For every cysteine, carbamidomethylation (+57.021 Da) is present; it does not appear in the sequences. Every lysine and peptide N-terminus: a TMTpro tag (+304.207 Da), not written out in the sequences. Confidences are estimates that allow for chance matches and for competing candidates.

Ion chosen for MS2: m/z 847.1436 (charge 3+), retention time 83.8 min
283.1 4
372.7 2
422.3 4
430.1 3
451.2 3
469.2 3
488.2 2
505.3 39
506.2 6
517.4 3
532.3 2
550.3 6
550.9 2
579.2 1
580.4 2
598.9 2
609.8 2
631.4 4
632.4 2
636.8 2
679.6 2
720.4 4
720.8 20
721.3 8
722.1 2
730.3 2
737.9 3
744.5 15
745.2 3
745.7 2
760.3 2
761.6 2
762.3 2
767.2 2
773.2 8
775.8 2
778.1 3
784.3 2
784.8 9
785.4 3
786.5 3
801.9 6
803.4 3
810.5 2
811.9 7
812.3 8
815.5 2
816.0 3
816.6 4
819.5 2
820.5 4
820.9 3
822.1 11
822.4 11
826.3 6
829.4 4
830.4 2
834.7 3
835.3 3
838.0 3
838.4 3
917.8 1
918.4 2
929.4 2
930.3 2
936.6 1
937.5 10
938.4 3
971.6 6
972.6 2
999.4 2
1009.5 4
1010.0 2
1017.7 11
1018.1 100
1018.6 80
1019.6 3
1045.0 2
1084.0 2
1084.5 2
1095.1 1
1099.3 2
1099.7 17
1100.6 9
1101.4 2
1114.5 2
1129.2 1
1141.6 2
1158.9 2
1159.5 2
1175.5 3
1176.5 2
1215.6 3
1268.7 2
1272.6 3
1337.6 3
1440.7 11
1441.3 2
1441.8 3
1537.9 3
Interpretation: LNVLVQQPAGDYKPGQFG
Certainty: confident, 99%
Chemical formula: C104[13C]14H185N25[15N]4O32 | Calculated mass: 2538.4092 Da | Precursor mass error: -0.1 ppm | Share of listed intensity explained: 46% | Source protein: Carboxymuconolactone decarboxylase-like domain-containing protein (KY5_0182c, A0A291Q0H0) | Residues: 140-157 | Species: Streptomyces formicae | Precursor neutral mass: 2538.409 Da | Order not shown by the fragments: L1-V3, V5-Q6, P8-A9, P14-G18
Peak identities:
  505.3 y5+
  937.5 y6+
  1100.6 y7+
  1215.6 y8+
  1272.6 y9+
  1440.7 y11+
  720.8 y11++
  784.8 y12++
  631.4 b3+
  744.5 b4+
  971.6 b6+
  1099.7 b7+
  720.4 b11++
  801.9 b12++
  1018.1 b13++
  815.5 a5+
  506.2 y5+ 13C
  632.4 b3+ 13C
  938.4 y6+ 13C
  972.6 b6+ 13C
  1101.4 y7+ 13C

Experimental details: Biological source: Streptomyces formicae. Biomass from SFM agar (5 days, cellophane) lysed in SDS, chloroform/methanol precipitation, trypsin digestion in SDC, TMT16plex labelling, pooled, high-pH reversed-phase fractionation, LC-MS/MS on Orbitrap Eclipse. Conditions of this sample: material: whole-cell biomass; medium: SFM agar; time: 5 days growth. Proteolysis: trypsin. Fragmentation by CID; spectra measured on Orbitrap Eclipse. Expect fragment mass errors of up to 0.5 m/z.